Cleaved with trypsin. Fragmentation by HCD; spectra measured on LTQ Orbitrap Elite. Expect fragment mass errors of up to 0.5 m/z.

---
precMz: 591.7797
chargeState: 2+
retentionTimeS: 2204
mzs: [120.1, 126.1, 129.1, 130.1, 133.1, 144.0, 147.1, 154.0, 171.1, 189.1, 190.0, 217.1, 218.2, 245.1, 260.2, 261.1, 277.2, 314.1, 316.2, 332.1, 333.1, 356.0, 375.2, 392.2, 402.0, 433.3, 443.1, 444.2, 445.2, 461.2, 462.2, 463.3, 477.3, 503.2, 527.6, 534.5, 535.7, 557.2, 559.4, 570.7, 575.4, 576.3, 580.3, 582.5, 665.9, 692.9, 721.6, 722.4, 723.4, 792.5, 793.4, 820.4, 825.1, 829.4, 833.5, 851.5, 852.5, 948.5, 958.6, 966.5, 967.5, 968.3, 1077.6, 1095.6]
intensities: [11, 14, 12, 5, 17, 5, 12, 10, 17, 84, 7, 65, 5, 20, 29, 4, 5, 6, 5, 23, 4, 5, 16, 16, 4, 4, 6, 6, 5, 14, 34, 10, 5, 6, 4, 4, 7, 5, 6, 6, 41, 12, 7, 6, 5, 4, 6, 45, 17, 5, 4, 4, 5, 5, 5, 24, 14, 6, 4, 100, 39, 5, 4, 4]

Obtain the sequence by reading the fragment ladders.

Precursor at m/z 591.7797 and 2+, hence neutral mass 1181.545 Da.

Stepping through the y ions from the C-terminus, beginning from water plus a proton (19.018):
y1 147.1: +128.1 = K/Q
y2 260.2: +113.1 = L/I
y3 375.2: +115.0 = D
y4 462.2: +87.0 = S
y5 575.4: +113.2 = L/I
y6 722.4: +147.0 = F
y7 851.5: +129.1 = E
y8 966.5: +115.0 = D
y9 1095.6: +129.1 = E
From the end of the y ladder to the whole peptide (MH+): 87.0 = S

Stepping through the b ions from the N-terminus, beginning from a proton (1.007):
b2 217.1: +216.1 = a gap consistent with C + L/I, or D + T, or E + S
b3 332.1: +115.0 = D
b4 461.2: +129.1 = E

Peptide match SEDEFLSDLK; calc. mass 1181.545 Da. The masses do not tell L from I or K from Q, so that choice is not read from the ladders.

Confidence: high, 99%
Fragment annotation: 147.1 -> y1, 260.2 -> y2, 375.2 -> y3, 462.2 -> y4, 575.4 -> y5, 722.4 -> y6, 851.5 -> y7, 966.5 -> y8, 1095.6 -> y9, 217.1 -> b2, 332.1 -> b3, 461.2 -> b4, 129.1 -> y1-H2O, 557.2 -> y5-H2O, 833.5 -> y7-H2O, 948.5 -> y8-H2O, 314.1 -> b3-H2O, 443.1 -> b4-H2O, 189.1 -> a2, 433.3 -> a4, 580.3 -> a5, 120.1 -> imm F, 463.3 -> y4 iso1, 576.3 -> y5 iso1, 723.4 -> y6 iso1, 852.5 -> y7 iso1, 967.5 -> y8 iso1